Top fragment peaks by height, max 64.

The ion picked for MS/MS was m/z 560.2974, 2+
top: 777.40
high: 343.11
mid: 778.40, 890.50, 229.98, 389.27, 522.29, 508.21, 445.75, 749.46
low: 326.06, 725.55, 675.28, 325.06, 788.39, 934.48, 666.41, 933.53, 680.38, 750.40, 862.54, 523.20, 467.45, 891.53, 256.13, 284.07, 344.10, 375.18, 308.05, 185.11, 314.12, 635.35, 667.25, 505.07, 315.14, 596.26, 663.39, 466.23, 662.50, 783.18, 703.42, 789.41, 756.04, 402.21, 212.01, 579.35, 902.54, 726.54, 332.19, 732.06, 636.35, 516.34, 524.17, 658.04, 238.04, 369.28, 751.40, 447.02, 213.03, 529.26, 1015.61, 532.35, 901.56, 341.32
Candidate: NDLPMFAIAK, high, 99%
Modified residues: none | Cleavages seen: 3 of 9 | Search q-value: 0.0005 | From protein: Uncharacterized protein (mhp438, Q600L7) | Protein positions: 262-271 | Organism: Mesomycoplasma hyopneumoniae | Measured neutral mass: 1118.580 Da | Order not fixed by the main ion series: N1-D2, M5-K10
Matched peaks:
b2	229.98
b3-H2O	325.06
b3-NH3	326.06
b3	343.11
y7^2	389.27
y8^2	445.75
y6	680.38
y7	777.40
y7+i	778.40
y8	890.50
y8+i	891.53

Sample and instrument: Species listed for the study: Mesomycoplasma hyopneumoniae 232 and Mycoplasma feriruminatoris. Sample details: strain: 232; material: cells; medium: Hayflick medium without glucose with 0.5% sodium pyruvate; time: 48 h growth. Enzymatic digestion was performed using trypsin. Fragmentation by CID; spectra measured on LTQ Orbitrap Velos. Fragment tolerance: 0.5 m/z.